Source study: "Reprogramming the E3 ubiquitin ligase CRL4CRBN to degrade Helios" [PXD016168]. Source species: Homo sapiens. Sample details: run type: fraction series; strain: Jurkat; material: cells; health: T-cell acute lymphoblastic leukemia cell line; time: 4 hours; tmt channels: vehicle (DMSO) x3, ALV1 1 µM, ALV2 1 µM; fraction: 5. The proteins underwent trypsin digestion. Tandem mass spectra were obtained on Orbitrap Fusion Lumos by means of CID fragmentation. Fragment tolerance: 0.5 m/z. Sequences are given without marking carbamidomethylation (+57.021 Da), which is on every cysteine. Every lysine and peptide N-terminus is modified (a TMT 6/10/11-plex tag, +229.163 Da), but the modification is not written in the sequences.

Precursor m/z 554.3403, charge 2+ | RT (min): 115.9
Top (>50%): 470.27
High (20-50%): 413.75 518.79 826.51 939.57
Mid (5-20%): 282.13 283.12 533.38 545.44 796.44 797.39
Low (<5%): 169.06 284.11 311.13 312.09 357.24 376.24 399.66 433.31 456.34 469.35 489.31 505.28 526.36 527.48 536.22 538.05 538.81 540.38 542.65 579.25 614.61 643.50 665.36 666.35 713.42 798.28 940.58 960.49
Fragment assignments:
545.44,parent-H2O++
Sequences that fit:
1) YILNVTR - 0.60
2) none of these - 0.40
Observed mass: 1106.666 Da